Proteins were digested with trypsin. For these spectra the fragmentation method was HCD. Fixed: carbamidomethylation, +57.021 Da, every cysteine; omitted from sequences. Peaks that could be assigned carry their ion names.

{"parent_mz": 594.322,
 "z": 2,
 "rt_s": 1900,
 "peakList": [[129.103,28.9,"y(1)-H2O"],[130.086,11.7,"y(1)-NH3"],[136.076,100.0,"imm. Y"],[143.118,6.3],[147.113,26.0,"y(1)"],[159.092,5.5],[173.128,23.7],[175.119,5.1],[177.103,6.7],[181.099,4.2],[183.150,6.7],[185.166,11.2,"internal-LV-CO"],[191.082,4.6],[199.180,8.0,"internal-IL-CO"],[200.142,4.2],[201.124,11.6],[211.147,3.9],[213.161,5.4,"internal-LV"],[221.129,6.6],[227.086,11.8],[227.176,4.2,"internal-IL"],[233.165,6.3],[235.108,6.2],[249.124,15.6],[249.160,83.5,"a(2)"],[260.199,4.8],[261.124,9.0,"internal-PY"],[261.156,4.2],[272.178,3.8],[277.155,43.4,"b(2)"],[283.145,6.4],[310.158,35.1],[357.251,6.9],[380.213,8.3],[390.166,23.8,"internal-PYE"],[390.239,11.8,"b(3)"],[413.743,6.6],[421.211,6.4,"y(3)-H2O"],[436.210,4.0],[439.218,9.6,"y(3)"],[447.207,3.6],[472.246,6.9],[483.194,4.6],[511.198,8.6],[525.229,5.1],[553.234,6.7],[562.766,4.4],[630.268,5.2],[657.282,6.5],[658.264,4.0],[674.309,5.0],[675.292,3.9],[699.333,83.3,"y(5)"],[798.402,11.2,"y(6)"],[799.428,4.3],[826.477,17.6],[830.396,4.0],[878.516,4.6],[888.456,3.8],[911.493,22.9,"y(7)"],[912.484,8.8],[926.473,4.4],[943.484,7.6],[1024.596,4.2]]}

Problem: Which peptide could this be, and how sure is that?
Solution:
- YILVPYEYK	almost certain, 99%